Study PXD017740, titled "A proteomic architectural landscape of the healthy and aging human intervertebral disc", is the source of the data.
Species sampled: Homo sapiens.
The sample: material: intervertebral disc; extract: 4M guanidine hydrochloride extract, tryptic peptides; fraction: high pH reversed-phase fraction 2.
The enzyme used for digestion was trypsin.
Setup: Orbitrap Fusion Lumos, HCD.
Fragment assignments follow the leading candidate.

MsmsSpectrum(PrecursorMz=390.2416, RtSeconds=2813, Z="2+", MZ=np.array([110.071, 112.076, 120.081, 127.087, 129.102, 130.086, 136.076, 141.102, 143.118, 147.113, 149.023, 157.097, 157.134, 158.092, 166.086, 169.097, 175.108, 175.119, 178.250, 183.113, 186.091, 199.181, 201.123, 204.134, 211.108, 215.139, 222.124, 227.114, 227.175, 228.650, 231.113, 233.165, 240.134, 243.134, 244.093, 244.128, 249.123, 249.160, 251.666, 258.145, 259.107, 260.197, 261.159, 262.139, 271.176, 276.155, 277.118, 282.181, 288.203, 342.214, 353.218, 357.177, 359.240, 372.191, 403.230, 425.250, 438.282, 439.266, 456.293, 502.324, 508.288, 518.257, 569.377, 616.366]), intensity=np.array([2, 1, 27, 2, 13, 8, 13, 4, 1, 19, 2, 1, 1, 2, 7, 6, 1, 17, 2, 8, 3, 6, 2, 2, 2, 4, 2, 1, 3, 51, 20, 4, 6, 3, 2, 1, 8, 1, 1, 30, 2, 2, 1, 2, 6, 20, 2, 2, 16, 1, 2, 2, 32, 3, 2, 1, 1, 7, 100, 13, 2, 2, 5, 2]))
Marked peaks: none
ID: not identified
Precursor neutral mass: 778.469 Da